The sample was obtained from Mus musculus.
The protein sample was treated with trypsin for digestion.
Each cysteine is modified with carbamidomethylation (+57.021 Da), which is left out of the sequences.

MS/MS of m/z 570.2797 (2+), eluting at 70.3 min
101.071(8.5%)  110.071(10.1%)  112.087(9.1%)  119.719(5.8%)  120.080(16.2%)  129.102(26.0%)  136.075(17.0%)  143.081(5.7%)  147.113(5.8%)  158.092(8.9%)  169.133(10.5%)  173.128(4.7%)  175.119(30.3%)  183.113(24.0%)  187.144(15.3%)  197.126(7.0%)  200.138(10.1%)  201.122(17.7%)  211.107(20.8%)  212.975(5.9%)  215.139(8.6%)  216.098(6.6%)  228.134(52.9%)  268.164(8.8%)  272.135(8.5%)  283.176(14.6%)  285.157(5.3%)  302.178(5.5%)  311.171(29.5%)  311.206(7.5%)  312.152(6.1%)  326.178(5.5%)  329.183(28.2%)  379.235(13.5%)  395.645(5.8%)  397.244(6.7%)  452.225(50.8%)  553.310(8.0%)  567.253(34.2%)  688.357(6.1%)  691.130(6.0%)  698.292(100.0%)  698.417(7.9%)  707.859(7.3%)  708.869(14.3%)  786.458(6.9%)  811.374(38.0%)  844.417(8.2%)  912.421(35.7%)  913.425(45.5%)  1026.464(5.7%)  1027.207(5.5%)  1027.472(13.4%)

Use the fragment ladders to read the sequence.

The precursor m/z of 570.2797 at charge 2+ translates to a neutral mass of 1138.545 Da.

y ladder, starting at 19.018 for water plus a proton, read from the C-terminus:
y1 175.119: +156.101 = R
y3 452.225: +277.106 = tentatively N + Y, order unknown
y4 567.253: +115.028 = D
y5 698.292: +131.039 = M
y6 811.374: +113.082 = L/I
y7 912.421: +101.047 = T
y8 1026.464: +114.043 = N
The whole peptide (MH+) lies 113.09 above the last y ion, matching L/I

The b series goes from the N-terminus, and its starting value is a proton (1.007):
b2 228.134: +227.127 = tentatively A + R, or L/I + N, or Q + V, order unknown
b3 329.183: +101.049 = T

So far the sequence reads LNTLMD{277.106}R, with masses in place of the unread parts. L is written for L/I.

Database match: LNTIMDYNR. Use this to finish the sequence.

- YN: calculated 277.106, observed 277.106
Total: 1138.544 Da calculated, 1138.545 Da from the precursor.

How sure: high
Interpreted peaks: 112.087 immonium R-NH3 | 136.075 immonium Y | 158.092 y1-NH3+ | 175.119 y1+ | 187.144 internal TI-CO | 197.126 internal TI-H2O | 200.138 a2+ | 211.107 b2-NH3+ | 215.139 internal TI | 216.098 internal NT | 228.134 b2+ | 272.135 y2-NH3+ | 311.171 b3-H2O+ | 312.152 b3-NH3+ | 329.183 b3+ | 452.225 y3+ | 567.253 y4+ | 698.292 y5+ | 811.374 y6+ | 912.421 y7+ | 1026.464 y8+